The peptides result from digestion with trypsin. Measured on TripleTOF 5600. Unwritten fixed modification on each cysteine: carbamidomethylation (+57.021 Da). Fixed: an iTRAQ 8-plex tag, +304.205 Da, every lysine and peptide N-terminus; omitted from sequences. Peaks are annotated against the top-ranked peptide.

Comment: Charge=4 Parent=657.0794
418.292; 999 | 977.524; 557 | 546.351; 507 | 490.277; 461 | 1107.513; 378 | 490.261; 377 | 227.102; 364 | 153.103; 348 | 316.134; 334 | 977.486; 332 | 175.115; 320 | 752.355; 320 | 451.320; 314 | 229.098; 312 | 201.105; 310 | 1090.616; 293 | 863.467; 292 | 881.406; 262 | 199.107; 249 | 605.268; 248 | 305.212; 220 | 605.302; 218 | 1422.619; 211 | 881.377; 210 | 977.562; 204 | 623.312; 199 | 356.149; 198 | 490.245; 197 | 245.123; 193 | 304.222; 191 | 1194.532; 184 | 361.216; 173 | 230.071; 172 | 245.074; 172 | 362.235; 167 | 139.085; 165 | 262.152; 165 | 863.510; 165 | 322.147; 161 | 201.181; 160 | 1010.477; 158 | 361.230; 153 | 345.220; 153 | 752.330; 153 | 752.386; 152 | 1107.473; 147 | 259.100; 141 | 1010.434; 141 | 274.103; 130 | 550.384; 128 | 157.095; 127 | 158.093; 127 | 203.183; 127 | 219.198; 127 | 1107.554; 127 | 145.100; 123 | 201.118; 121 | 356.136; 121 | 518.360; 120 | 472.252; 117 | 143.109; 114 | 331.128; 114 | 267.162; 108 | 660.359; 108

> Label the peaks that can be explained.
175.115: y1, 262.152: y2, 361.216: y3, 490.261: y4, 752.355: y6, 881.406: y7, 1010.434: y8, 1107.513: y9, 1194.532: y10, 1422.619: y12, 418.292: b1, 546.351: b2, 863.467: b5, 977.524: b6, 1090.616: b7, 158.093: y1-NH3, 245.123: y2-NH3, 472.252: y4-H2O, 518.360: a2, 316.134: internal PMS, 305.212: intact tag

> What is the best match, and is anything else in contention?
LQTTDNLLPMSPEEFDEVSR
Reliability: near certain, 99%

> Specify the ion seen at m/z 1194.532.
For m/z 1194.532, the assignment is y10: the last 10 residues (SPEEFDEVSR), charge 1+.